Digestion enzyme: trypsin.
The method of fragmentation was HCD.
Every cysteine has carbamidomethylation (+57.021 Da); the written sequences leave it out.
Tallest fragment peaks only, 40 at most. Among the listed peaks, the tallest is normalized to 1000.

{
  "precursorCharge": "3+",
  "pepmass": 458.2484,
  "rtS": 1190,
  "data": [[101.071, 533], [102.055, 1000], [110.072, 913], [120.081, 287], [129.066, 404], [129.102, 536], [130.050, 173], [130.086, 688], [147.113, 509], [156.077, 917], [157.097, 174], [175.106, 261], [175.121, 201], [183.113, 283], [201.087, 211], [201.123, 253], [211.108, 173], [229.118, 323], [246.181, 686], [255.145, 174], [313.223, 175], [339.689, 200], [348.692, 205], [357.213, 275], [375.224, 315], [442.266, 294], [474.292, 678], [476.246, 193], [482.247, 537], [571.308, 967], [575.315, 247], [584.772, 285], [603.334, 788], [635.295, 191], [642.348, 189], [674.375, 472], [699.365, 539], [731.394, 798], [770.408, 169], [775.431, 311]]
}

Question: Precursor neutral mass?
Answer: 1371.723 Da, the result of (m/z minus 1.00728) times 3.

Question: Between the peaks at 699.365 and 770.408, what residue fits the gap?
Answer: Gap: 71.043 | Match: alanine (A) | Residue mass: 71.037

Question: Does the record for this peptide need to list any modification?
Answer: None.

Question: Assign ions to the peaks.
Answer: 102.06 = imm E, 571.31 = b5, 731.39 = y7, 603.33 = y5, 130.09 = y1-NH3, 246.18 = y2, 474.29 = y4, 699.37 = b7, 129.10 = y1-H2O, 101.07 = int(AG-CO), 147.11 = y1, 674.38 = y6, 129.07 = int(AG), 229.12 = int(EV), 375.22 = y3, 442.27 = b4, 183.11 = b2-NH3, 357.21 = y3-H2O, 201.12 = int(EV-CO), 201.09 = int(EA), 642.35 = b6, 313.22 = b3, 211.11 = int(EV-H2O), 770.41 = b8

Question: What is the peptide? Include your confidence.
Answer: KALEEAGAEVEVK
Est. probability: 99%